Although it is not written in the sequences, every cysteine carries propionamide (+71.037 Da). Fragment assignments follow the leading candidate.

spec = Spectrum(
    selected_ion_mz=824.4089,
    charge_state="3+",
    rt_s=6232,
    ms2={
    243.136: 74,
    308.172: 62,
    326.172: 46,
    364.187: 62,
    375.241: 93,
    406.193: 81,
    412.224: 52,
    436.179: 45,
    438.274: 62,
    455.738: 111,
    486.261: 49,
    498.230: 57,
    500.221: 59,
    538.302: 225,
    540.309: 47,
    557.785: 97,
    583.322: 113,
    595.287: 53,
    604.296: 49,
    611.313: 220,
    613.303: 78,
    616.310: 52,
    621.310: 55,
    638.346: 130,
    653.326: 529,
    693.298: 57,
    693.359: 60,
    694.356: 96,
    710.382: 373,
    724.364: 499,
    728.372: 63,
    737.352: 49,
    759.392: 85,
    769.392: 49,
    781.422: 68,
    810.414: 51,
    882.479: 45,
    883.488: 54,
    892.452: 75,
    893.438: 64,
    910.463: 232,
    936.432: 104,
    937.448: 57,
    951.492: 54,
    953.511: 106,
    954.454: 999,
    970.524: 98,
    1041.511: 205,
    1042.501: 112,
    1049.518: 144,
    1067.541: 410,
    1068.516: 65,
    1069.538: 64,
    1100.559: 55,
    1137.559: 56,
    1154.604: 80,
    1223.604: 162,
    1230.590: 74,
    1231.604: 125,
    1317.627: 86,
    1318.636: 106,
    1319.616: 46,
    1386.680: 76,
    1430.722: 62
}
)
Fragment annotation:
- 375.24: y3
- 538.30: y4
- 653.33: y5
- 724.36: y6
- 954.45: y8
- 1067.54: y9
- 1230.59: y10
- 1317.63: y11
- 1430.72: y12
- 498.23: b5
- 611.31: b6
- 710.38: b7
- 781.42: b8
- 910.46: b9
- 1041.51: b10
- 1154.60: b11
- 936.43: y8-H2O
- 1049.52: y9-H2O
- 693.36: b7-NH3
- 892.45: b9-H2O
- 893.44: b9-NH3
- 1137.56: b11-NH3
- 1223.60: b12-H2O
- 1386.68: b13-H2O
- 583.32: a6
- 243.14: int(LE)
- 364.19: int(LSY)
- 438.27: int(PQIV)
- 1318.64: y11 isotope
Peptide candidates:
1. SNAPQIVAEMLSYLETADYSIR, 99%
Mods: none; Elemental formula: C108H171N27O37S; Intensity explained: 69%; Bond coverage: 14 of 21; Precursor neutral mass: 2470.205 Da; Order not fixed by the main ion series: S1-Q5, E15-T16, S20-R22

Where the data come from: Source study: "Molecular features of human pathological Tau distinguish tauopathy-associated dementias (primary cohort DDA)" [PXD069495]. The sample derives from Homo sapiens. Conditions of this sample: material: cerebral cortex; clinical group: Alzheimer disease; extract: sarkosyl-insoluble fraction. Digestion enzyme: trypsin. The peptides were measured on timsTOF Pro.